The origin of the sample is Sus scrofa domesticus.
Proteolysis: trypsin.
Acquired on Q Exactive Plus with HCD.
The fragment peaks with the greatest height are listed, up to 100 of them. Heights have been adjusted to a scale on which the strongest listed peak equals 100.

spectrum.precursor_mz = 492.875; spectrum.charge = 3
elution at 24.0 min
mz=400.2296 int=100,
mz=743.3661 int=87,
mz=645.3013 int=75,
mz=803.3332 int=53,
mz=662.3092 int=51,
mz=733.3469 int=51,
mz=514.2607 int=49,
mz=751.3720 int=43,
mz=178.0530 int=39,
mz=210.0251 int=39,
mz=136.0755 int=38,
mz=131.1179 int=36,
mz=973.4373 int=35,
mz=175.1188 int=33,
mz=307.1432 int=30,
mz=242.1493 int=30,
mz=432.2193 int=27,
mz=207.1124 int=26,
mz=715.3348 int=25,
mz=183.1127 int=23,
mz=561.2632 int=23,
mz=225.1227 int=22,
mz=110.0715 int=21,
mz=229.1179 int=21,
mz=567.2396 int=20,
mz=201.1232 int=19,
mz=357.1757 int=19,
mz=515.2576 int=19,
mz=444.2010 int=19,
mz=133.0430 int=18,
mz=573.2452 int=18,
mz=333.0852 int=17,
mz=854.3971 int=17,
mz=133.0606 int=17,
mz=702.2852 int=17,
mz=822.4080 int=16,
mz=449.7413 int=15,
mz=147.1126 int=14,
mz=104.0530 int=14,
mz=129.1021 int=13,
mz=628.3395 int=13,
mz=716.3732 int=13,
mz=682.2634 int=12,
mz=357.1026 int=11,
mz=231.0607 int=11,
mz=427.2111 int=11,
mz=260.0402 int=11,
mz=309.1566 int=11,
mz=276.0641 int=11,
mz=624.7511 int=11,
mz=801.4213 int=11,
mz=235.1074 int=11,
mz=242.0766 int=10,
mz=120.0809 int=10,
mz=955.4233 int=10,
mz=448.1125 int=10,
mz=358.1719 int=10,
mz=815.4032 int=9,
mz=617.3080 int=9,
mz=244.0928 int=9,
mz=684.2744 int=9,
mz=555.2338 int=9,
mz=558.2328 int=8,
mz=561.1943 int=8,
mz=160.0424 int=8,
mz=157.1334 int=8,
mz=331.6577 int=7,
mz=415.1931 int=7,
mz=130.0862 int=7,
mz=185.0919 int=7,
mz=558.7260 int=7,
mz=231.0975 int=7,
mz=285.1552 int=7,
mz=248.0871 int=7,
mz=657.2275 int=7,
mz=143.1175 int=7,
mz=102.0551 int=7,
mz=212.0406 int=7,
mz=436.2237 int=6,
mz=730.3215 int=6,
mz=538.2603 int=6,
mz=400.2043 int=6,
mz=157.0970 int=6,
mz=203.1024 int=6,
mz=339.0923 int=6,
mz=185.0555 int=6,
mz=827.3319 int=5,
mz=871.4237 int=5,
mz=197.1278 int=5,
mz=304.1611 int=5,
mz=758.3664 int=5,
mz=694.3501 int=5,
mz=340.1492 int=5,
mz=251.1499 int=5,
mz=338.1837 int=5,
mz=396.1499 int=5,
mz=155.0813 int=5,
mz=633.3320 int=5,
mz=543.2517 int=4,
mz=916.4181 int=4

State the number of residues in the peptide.
12 residues.

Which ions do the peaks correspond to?
102.0551 = imm(E); 110.0715 = imm(H); 129.1021 = y1-H2O; 130.0862 = y1-NH3; 133.0430 = imm(C(cam)); 147.1126 = y1; 201.1232 = a2; 229.1179 = b2; 307.1432 = y2; 333.0852 = internal-DC[+57.0215]G; 396.1499 = internal-EEH; 444.2010 = y3; 448.1125 = internal-DDC[+57.0215]G; 555.2338 = y4-H2O; 558.2328 = y9-H2O++; 558.7260 = y9-NH3++; 561.1943 = b5; 567.2396 = y9++; 573.2452 = y4; 624.7511 = y10++; 682.2634 = y11++; 684.2744 = y5-H2O; 702.2852 = y5; 803.3332 = y6; 916.4181 = y7; 955.4233 = y8-H2O; 973.4373 = y8

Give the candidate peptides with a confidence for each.
LDDC[+57.0215]GLTEEHC[+57.0215]K (prob. 99%)

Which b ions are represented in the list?
b2 and b5.

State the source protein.
Ribonuclease inhibitor (RNH1, P10775), residues 30 to 41 (not unique: other genes encoding it, 10).

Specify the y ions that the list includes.
y1, y2, y3, y4, y5, y6, y7, y8, y9, y10 and y11.

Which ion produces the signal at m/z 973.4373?
m/z 973.4373 is labelled y8, which refers to the last 8 residues (GLTEEHCK), charge 1+.